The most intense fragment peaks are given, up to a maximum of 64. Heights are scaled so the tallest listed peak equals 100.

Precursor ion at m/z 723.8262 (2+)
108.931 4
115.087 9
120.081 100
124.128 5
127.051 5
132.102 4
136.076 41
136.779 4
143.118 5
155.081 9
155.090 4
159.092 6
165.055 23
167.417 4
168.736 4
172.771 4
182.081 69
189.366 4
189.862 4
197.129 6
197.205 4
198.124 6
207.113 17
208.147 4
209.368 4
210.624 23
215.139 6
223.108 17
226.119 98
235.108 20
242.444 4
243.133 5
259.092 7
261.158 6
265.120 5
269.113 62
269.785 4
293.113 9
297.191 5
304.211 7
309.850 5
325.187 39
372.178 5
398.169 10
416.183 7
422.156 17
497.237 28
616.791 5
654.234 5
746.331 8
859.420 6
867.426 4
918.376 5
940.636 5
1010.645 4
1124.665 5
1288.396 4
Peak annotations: y1 +Y = 182.081 | y2 +S = 269.113 | y3 +F = 416.183 | b4 = 398.169 | b5 +V = 497.237 | b8 +YEE = 918.376 | internal-PQ-CO = 198.124 | internal-FS-CO = 207.113 | internal-EL-CO = 215.139 | internal-PQ = 226.119 | internal-FS = 235.108 | internal-EL = 243.133 | internal-EE = 259.092 | internal-LF = 261.158 | internal-YE-CO = 265.120 | internal-YE = 293.113 | internal-PQV = 325.187 | internal-EEL = 372.178 | internal-YEE = 422.156 | imm(F) = 120.081 | imm(Y) = 136.076
Top hit: GDPQVYEELFSY
Match probability: 0.99
Mods: none; Precursor mass error: +1.9 ppm; Share of listed intensity explained: 71%; Specificity: one end was not made by the enzyme; Order not fixed by the main ion series: G1-Q4, Y6-E8

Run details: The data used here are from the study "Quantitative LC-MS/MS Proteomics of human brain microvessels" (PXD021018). Source species: Homo sapiens. The sample: material: brain microvessels; extract: tryptic peptides (FASP). Protein cleavage by trypsin. The instrument in this experiment was Q Exactive HF; ions were fragmented by HCD.